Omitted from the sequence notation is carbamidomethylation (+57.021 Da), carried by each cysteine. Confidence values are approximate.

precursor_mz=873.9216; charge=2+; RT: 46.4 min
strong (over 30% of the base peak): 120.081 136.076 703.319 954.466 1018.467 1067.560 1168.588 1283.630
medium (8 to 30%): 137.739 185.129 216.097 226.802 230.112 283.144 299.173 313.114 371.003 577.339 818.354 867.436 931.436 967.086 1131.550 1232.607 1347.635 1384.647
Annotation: 703.32 y5; 818.35 y6; 931.44 y7; 1018.47 y8; 1131.55 y9; 1232.61 y10; 1347.64 y11; 185.13 b2; 299.17 b3; 867.44 y7-64; 954.47 y8-64; 1067.56 y9-64; 1283.63 y11-64; 216.10 NT internal; 120.08 immonium F; 136.08 immonium Y
Match: IANTDTISLDYAM[Oxidation]FR - near certain
PTMs: oxidation on M13; Matched intensity: 76%; Bond coverage: 9 of 14; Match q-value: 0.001; Measured neutral mass: 1745.829 Da; Specificity: one end was not made by the enzyme; Residues whose order the peaks leave open: I1-A2, Y11-R15

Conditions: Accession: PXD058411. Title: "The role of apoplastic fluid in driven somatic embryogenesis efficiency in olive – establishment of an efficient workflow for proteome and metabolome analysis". Sample species: Olea europaea subsp. europaea. The proteins underwent trypsin digestion. Mass spectrometer used: Orbitrap Exploris 240.